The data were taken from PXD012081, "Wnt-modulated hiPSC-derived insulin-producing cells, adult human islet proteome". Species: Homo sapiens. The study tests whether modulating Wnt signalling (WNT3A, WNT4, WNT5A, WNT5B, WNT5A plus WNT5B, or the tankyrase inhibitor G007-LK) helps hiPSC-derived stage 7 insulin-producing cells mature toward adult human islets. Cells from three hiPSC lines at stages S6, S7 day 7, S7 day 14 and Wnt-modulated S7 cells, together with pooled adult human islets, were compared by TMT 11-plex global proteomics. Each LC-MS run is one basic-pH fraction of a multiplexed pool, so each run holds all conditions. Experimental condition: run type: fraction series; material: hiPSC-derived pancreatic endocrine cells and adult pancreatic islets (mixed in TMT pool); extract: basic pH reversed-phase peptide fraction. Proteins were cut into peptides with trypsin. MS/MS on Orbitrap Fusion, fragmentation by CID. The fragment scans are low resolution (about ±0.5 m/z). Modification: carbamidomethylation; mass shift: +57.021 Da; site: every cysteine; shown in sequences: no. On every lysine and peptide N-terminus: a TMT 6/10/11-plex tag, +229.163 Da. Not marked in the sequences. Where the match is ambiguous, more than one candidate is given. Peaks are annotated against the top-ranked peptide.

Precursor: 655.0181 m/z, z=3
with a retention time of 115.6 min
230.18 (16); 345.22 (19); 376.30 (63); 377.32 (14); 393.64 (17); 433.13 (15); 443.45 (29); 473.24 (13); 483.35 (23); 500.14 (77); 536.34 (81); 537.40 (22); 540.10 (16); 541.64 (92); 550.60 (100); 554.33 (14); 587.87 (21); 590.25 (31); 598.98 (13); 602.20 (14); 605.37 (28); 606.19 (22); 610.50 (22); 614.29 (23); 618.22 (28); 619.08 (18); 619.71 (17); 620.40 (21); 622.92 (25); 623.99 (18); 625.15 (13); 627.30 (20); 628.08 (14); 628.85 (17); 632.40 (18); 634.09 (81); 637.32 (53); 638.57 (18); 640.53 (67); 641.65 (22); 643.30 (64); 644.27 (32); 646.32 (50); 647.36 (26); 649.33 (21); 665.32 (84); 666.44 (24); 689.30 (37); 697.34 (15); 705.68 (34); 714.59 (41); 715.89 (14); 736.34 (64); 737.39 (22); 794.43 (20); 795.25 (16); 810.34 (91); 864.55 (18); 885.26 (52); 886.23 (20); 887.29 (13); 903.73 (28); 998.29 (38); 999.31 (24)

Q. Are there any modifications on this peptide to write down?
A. No.

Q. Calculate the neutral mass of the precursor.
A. It is 1962.032 Da, since (m/z − 1.00728) × 3 gives that value.

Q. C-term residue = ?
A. K = lysine.

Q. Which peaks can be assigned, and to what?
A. y(1) = 376.30, y(2) = 536.34, y(3) = 665.32, y(4) = 736.34, y(5) = 864.55, y(6)++ = 483.35, y(7)++ = 540.10, b(3) = 618.22, b(4) = 689.30, b(6) = 885.26, b(6)++ = 443.45, b(7)++ = 500.14, b(8)++ = 550.60, b(9)++ = 614.29, b(11)++ = 714.59, b(12)++ = 794.43, a(3) = 590.25, y(1) isotope = 377.32, y(2) isotope = 537.40, y(3) isotope = 666.44, y(4) isotope = 737.39, b(6) isotope = 886.23

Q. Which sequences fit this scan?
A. CLDAPVLTQAECK [0.99]

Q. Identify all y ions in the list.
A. y1, y2, y3, y4, y5, y6 and y7.

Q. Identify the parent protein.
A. Trypsin-3 (PRSS3, P35030), residues 217 to 229.

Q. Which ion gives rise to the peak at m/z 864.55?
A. m/z: 864.55 | Ion: y(5) | Description: the last 5 residues (QAECK), charge 1+